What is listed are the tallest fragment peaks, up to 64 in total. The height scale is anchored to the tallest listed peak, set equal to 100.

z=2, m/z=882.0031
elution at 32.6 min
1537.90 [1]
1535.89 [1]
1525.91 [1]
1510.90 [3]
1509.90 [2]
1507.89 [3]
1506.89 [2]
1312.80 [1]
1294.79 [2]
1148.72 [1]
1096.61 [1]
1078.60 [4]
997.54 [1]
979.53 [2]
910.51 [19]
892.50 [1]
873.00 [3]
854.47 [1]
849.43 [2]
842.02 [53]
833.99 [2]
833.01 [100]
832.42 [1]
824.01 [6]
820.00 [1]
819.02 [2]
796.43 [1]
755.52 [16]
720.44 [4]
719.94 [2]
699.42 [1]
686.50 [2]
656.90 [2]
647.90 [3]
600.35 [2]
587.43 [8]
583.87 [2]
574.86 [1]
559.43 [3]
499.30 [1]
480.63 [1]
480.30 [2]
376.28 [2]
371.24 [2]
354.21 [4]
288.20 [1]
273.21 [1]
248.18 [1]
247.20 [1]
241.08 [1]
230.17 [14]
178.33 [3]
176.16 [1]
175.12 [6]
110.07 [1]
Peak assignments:
175.12 → y1+ +R
371.24 → y3+ +PV
499.30 → y4+ +Q
600.35 → y5+ +T
699.42 → y6+ +V
910.51 → y8+ +PN
587.43 → b1+ +[TMT6plex]-K[TMT6plex]
686.50 → b2+ +V
354.21 → y3-NH3+
796.43 → y7-NH3+
892.50 → y8-H2O+
979.53 → y9-H3PO4+
1078.60 → y10-H3PO4+
755.52 → b3-H3PO4+
583.87 → b7-H3PO4++
1294.79 → b8-H3PO4+
647.90 → b8-H3PO4++
559.43 → a1+
833.01 → precursor-H3PO4++
873.00 → precursor-H2O++
230.17 → whole tag
Sequences that fit:
1. [TMT6plex]-K[TMT6plex]VS[Phospho]PNVTQPVR: 99%
Modified residues: a TMT 6/10/11-plex tag on the N-terminus, a TMT 6/10/11-plex tag on K1 and phosphorylation on S3
Calculated monoisotopic mass: 1761.9908 Da
Mass error: +0.5 ppm
Cleavages seen: 8 of 10
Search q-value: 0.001
Source protein: Polynucleotide 5'-hydroxyl-kinase NOL9 (Nol9, Q3TZX8)
Location: 126-136
Protein's organism: Mus musculus
Stretches of unproven order: P4-N5, P9-V10

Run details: Biological source: Mus musculus. Sample details: strain: C57BL/6J; material: quadriceps muscle; extract: TiO2 phosphopeptide enrichment (acetyl-lysine flow-through); sex: male; mixed groups: young, aged, aged + Corylin, pooled reference. Proteins were digested with trypsin. Source instrument: Orbitrap Fusion Lumos.